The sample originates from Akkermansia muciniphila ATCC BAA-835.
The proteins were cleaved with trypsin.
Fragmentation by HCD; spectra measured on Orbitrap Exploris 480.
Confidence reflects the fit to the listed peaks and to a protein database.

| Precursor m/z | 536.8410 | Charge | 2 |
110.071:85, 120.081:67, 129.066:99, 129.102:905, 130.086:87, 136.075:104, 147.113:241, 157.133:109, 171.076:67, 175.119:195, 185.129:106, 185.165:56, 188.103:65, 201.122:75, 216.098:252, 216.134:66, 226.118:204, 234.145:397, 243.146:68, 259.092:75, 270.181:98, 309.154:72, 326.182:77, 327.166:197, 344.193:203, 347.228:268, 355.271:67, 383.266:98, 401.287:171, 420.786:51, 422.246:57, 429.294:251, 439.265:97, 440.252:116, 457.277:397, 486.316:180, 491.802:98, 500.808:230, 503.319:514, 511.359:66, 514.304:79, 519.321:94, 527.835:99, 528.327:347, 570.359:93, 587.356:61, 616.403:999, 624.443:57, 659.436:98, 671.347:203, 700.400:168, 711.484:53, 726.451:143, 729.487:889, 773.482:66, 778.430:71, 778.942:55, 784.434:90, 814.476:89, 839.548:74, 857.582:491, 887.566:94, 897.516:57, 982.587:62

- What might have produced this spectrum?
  {"TNKIIGVLSK": 0.99}

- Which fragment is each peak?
  129.10,y1-H2O
130.09,y1-NH3
147.11,y1
188.10,a2
201.12,int(LS)
216.10,b2
216.13,y2-H2O
234.15,y2
243.15,int(NK)
270.18,int(IGV)
326.18,b3-H2O
327.17,b3-NH3
344.19,b3
347.23,y3
355.27,int(KII)
383.27,int(IIGV)
420.79,y8-NH3²⁺
429.29,y8²⁺
439.27,b4-H2O
440.25,b4-NH3
457.28,b4
486.32,y9²⁺
503.32,y5
527.84,precursor-H2O²⁺
528.33,precursor-NH3²⁺
570.36,b5
616.40,y6
726.45,b7
729.49,y7
857.58,y8
Apparently also in the isolation window: TRQVADLLR (2+, m/z 536.32): y1 175.12, y3 401.29, b6 671.35, b7 784.43, y7 814.48, b8 897.52